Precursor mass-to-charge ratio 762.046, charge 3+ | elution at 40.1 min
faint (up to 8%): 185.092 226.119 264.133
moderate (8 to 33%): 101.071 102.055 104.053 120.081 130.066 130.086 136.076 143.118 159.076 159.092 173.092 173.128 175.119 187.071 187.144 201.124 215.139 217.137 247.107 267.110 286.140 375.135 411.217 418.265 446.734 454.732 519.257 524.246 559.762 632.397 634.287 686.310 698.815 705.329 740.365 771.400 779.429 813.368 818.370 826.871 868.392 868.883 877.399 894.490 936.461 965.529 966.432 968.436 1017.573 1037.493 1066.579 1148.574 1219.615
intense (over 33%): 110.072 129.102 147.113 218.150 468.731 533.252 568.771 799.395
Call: EDDRVAIHEAMEQQTISIAK
Match confidence: 99%
Modifications: none
Molecular formula: C95H158N28O35S
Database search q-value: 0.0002
Source protein: DNA replication licensing factor MCM5 (MCM5, P33992)
Taxon: Homo sapiens
Order not shown by the fragments: E1-A6, S17-I18
Matched peaks: imm. Q (101.071), a1 (102.055), imm. M (104.053), imm. H (110.072), y1-H2O (129.102), y1-NH3 (130.086), y1 (147.113), TI-CO internal (187.144), y2-NH3 (201.124), TI internal (215.139), y2 (218.150), HE internal (267.110), y4 (418.265), b8^2+ (468.731), b9-H2O^2+ (524.246), b9^2+ (533.252), b10-H2O^2+ (559.762), b10^2+ (568.771), y6 (632.397), b11^2+ (634.287), b6 (686.310), b12^2+ (698.815), a7 (771.400), b7 (799.395), b14^2+ (826.871), b15-H2O^2+ (868.392), b15-NH3^2+ (868.883), b15^2+ (877.399), b8 (936.461)

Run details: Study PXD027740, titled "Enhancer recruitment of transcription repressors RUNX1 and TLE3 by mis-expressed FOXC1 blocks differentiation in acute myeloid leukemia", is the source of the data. The sample is from Homo sapiens. Sample details: strain: Fujioka; material: cultured cells, crosslinked nuclear lysate; clinical group: acute myeloid leukemia; treatment: FOXC1 antibody pull-down; extract: RIME immunoprecipitate. Digested with trypsin. Measured on Q Exactive (HCD).